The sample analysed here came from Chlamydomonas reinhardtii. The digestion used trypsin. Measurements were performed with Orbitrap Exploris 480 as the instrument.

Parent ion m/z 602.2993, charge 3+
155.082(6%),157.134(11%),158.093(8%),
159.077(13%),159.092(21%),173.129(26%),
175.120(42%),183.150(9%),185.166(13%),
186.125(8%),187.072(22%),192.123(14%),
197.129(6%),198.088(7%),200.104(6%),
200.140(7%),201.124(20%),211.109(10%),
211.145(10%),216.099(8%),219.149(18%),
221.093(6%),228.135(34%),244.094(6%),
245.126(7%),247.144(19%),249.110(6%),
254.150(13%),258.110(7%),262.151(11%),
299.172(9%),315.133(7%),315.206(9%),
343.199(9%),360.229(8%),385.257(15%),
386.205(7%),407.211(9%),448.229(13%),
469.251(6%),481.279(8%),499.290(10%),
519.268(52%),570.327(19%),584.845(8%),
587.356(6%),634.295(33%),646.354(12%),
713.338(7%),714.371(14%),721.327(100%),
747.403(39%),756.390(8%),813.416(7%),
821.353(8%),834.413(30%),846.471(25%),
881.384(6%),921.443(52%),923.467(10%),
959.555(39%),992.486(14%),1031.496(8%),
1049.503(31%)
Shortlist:
  VQASLAE[Carbamidomethyl]GASLSDAWSR | high, 90%
Modified residues: carbamidomethylation on E7
Calculated monoisotopic mass: 1803.8751 Da
Bond coverage: 15 of 16
From protein: Photosystem II CP47 reaction center protein (psbB, P37255)
Position in protein: 288-304
Peak identities: 175.120 (y(1) +R) | 262.151 (y(2) +S) | 448.229 (y(3) +W) | 519.268 (y(4) +A) | 634.295 (y(5) +D) | 721.327 (y(6) +S) | 834.413 (y(7) +L) | 921.443 (y(8) +S) | 992.486 (y(9) +A) | 1049.503 (y(10) +G) | 228.135 (b(2) +VQ) | 299.172 (b(3) +A) | 386.205 (b(4) +S) | 499.290 (b(5) +L) | 570.327 (b(6) +A) | 756.390 (b(7) +E[Carbamidomethyl]) | 813.416 (b(8) +G) | 158.093 (y(1)-NH3) | 245.126 (y(2)-NH3) | 1031.496 (y(10)-H2O) | 211.109 (b(2)-NH3) | 481.279 (b(5)-H2O) | 200.140 (a(2)) | 159.077 (int. AS) | 173.129 (int. SL-CO) | 187.072 (int. DA) | 198.088 (int. GAS-H2O) | 200.104 (int. QA) | 201.124 (int. SL) | 216.099 (int. GAS) | 244.094 (int. E[Carbamidomethyl]G) | 258.110 (int. AE[Carbamidomethyl]) | 315.133 (int. AE[Carbamidomethyl]G) | 343.199 (int. ASLA) | 159.092 (immonium W)